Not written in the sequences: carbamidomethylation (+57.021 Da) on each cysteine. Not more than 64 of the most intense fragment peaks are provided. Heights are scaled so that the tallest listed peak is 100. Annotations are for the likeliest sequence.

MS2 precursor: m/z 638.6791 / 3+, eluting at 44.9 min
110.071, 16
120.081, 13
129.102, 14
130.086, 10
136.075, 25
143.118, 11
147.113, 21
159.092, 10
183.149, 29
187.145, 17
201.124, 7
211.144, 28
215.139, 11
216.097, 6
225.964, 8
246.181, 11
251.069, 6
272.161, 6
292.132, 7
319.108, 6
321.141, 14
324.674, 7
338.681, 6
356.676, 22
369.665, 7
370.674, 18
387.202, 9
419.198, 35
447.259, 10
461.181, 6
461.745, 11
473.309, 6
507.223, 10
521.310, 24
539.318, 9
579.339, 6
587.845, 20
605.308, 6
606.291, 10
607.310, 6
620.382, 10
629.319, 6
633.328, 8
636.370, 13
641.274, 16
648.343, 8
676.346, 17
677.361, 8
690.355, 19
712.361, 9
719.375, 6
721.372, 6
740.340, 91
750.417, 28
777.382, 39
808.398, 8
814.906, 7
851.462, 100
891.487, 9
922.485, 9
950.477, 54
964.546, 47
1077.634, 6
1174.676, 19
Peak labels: 147.113: y1 +K, 246.181: y2 +V, 473.309: y4 +QV, 636.370: y5 +Y, 750.417: y6 +N, 851.462: y7 +T, 964.546: y8 +I, 1077.634: y9 +L, 539.318: y9²⁺, 1174.676: y10 +P, 587.845: y10²⁺, 641.274: b6, 321.141: b6²⁺, 740.340: b7 +V, 370.674: b7²⁺, 419.198: b8²⁺ +P, 950.477: b9 +L, 721.372: b13²⁺, 129.102: y1-H2O, 130.086: y1-NH3, 579.339: y10-NH3²⁺, 676.346: b7-CH4SO, 712.361: b13-H2O²⁺, 922.485: a9, 183.149: internal-PL-CO, 187.145: internal-IT-CO, 211.144: internal-PL, 215.139: internal-IT, 216.097: internal-TN, 507.223: internal-TNYQ, 110.071: immonium H, 136.075: immonium Y
Plausible peptides:
* M[Oxidation]AIDHGVPLITNYQVVK, secure, 99%
PTMs: oxidation on M1; Precursor error: +3.9 ppm; Explained intensity: 69%; Bond coverage: 10 of 16; Precursor neutral mass: 1913.015 Da; Order not shown by the fragments: M1-G6, Q14-V15

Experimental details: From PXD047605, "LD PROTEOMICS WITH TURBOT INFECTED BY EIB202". Sampled organism(s): Scophthalmus maximus. Conditions of this sample: material: liver lipid droplets; time: 48 hours post-injection; treatment: PBS injection (control). The proteins underwent trypsin digestion. MS/MS on Q Exactive HF, fragmentation by HCD.